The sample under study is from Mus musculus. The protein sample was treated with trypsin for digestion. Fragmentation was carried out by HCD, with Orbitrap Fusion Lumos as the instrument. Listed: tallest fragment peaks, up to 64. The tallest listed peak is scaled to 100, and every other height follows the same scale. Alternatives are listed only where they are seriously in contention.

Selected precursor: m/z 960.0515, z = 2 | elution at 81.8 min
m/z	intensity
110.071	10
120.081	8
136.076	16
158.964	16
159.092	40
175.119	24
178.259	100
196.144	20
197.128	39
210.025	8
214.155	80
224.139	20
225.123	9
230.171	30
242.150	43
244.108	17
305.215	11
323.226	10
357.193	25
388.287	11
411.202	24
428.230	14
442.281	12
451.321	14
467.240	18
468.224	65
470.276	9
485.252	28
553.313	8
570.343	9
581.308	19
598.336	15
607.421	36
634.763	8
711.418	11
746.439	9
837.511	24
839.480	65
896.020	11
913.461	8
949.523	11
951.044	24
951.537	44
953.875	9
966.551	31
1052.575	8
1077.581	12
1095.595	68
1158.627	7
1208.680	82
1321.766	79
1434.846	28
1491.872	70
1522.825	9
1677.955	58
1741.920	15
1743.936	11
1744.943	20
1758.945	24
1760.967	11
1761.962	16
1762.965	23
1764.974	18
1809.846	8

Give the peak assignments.
y_1+ = 175.119, y_2+ = 607.421, y_4+ = 837.511, y_5+ = 966.551, y_6+ = 1095.595, y_7+ = 1208.680, y_8+ = 1321.766, y_9+ = 1434.846, y_10+ = 1491.872, y_10++ = 746.439, y_11+ = 1677.955, y_11++ = 839.480, y_12++ = 896.020, b_2+ = 242.150, b_3+ = 428.230, b_4+ = 485.252, b_5+ = 598.336, b_6+ = 711.418, y_5-NH3+ = 949.523, y_6-H2O+ = 1077.581, b_2-H2O+ = 224.139, b_2-NH3+ = 225.123, b_3-NH3+ = 411.202, b_4-H2O+ = 467.240, b_4-NH3+ = 468.224, b_5-NH3+ = 581.308, a_2+ = 214.155, a_5+ = 570.343, parent-H2O++ = 951.044, parent-NH3++ = 951.537, WG internal = 244.108, LWG internal = 357.193, LWGL internal = 470.276, W immonium = 159.092, whole tag = 305.215

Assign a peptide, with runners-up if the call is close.
QLWGLLIEETEK[+304.2071]R, probability 99%

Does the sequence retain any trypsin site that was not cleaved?
Yes, 1; the enzyme did not cut after K12.